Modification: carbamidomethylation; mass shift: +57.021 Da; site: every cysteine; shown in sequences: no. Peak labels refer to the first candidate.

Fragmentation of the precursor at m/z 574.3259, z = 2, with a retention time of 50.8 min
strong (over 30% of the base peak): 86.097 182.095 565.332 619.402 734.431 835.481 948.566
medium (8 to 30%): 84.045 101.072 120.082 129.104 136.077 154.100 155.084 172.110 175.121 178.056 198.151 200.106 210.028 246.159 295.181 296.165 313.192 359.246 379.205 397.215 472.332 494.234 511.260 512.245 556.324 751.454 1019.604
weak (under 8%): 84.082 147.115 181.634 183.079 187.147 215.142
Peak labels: 565.332 (precursor-H2O++); 835.481 (y7); 86.097 (imm. L/I); 948.566 (y8); 619.402 (y5); 734.431 (y6); 182.095 (b2-H2O); 175.121 (y1); 472.332 (y4); 172.110 (a2); 359.246 (y3); 200.106 (b2); 1019.604 (y9); 246.159 (y2); 120.082 (imm. F); 296.165 (b3-NH3); 84.045 (imm. Q-NH3); 101.072 (a1); 511.260 (b5-H2O); 313.192 (b3); 295.181 (b3-H2O); 397.215 (b4-NH3); 512.245 (b5-NH3); 187.147 (internal LT-CO); 183.079 (b2-NH3); 215.142 (internal LT)
Best hit: QALTDFLLAR
Conf.: 0.99
Mods: none
Theoretical neutral mass: 1146.6397 Da
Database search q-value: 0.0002

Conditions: The sample was sourced from Mus musculus. Sample details: material: keratinocytes; genotype: Cre-inducible TurboID-MAP3K1 transgenic. The protease here was trypsin. Note that the data were acquired on Orbitrap Eclipse with HCD fragmentation.